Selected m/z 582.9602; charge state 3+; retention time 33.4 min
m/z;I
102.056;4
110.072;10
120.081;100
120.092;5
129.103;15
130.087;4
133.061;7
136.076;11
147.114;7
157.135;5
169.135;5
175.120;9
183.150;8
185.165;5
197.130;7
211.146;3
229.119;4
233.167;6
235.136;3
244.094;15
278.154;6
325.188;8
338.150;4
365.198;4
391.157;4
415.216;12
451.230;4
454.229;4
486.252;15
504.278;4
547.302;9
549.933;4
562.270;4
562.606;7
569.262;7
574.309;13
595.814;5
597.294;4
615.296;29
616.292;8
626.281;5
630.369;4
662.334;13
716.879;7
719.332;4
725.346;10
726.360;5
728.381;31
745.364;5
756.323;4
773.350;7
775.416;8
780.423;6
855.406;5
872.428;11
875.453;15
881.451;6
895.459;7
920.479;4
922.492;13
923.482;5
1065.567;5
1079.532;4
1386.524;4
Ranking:
* VPLNEDGFFLEAHMK - firm, 99%
Calculated mass: 1745.8447 Da
Error: +8.0 ppm
Intensity explained: 64%
Bonds covered: 12 of 14
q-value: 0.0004
Neutral mass: 1745.859 Da
Identified fragments: y1 at 147.11 | y2 at 278.15 | y3 at 415.22 | y4 at 486.25 | y5 at 615.30 | y6 at 728.38 | y7 at 875.45 | y9 at 1079.53 | y12++ at 719.33 | y14+++ at 549.93 | b2 at 197.13 | b7 at 725.35 | b8 at 872.43 | y1-H2O at 129.10 | y1-NH3 at 130.09 | y5-H2O at 597.29 | b8-NH3 at 855.41 | b13-H2O++ at 726.36 | a2 at 169.14 | int PL-CO at 183.15 | int PL at 211.15 | int NE at 244.09 | int PLN at 325.19 | int EAH at 338.15 | int LEAH at 451.23 | int PLNE at 454.23 | int PLNED at 569.26 | int PLNEDG at 626.28 | imm E at 102.06 | imm H at 110.07 | imm F at 120.08

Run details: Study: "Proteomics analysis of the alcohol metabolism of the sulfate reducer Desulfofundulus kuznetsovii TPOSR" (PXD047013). The sample was prepared from Desulfofundulus sp. TPOSR. The sample: strain: TPOSR (DSM 110707); genome: GCF_011393055.1; material: cells; treatment: lactate (20 mM) as electron donor; time: mid-exponential phase. The protein sample was treated with trypsin for digestion. MS instrument: Orbitrap Exploris 480 | fragmentation: HCD.